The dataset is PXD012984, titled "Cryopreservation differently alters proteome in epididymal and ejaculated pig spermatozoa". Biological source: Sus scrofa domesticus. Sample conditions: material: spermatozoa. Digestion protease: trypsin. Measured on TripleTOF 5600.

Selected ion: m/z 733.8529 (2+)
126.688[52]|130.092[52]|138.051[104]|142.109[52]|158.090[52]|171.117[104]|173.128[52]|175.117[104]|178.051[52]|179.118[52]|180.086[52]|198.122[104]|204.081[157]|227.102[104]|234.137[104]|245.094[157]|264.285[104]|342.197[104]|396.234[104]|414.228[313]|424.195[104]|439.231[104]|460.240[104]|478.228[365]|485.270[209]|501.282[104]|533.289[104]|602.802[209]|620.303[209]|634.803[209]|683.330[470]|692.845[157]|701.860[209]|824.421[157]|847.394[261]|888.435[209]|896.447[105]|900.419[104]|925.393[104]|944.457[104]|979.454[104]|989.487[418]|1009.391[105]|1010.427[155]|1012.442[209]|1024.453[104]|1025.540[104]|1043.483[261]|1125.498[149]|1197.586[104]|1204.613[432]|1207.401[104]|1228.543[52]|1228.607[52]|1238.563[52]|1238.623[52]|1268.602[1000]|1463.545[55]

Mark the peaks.
y4	478.228
y6 +AA	620.303
y8 +YL	896.447
y9 +M(ox)	1043.483
y11 +PQ	1268.602
y11^2	634.803
y12^2 +P	683.330
b7	847.394
b9 +AA	989.487
y5-CH4SO	485.270
y11-CH4SO^2	602.802
b8-H2O	900.419

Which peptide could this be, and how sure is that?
{"TPPQM(ox)YLAAPM(ox)SK": "very high"}

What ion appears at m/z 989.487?
The ion observed at m/z 989.487 is b9. It represents the first 9 residues (TPPQMYLAA), charge 1+.

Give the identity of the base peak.
The ion at m/z 1268.602 is y11, corresponding to the last 11 residues (PQMYLAAPMSK), charge 1+.

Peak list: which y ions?
y4, y6, y8, y9, y11 and y12.